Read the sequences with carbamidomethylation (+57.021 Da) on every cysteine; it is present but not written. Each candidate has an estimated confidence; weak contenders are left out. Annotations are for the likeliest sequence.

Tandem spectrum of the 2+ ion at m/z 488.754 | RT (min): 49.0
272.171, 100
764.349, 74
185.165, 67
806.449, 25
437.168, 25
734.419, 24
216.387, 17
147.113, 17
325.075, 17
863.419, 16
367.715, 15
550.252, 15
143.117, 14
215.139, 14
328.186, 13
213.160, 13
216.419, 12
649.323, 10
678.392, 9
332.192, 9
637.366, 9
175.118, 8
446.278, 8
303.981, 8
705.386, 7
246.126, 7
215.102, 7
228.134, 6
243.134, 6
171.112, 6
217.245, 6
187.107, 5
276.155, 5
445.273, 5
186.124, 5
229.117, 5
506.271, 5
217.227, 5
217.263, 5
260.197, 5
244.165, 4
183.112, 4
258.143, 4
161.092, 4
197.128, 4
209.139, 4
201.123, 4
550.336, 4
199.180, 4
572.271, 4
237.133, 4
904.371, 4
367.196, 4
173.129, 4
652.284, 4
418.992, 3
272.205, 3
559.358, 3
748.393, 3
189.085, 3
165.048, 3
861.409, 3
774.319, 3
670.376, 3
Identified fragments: y1 +K 147.113, y2 +E 276.155, y5 +ELM 649.323, y6 +D 764.349, y7 +V 863.419, b2 +IV 213.160, b3 +D 328.186, y2-H2O 258.143, a2 185.165
Candidate sequences:
- IVDELMEK: almost certain
Mods: none | Molecular formula: C42H73N9O15S | Calculated monoisotopic mass: 975.4947 Da | Source protein: Structural maintenance of chromosomes protein (SMC1B, A0AAA9U157) | Order not fixed by the main ion series: E4-M6

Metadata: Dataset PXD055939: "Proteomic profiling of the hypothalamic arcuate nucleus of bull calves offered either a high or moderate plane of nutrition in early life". The specimen is from Bos taurus. Recorded for this sample: material: hypothalamic arcuate nucleus. Digestion was done with trypsin. Run on Q Exactive HF, fragmented with HCD.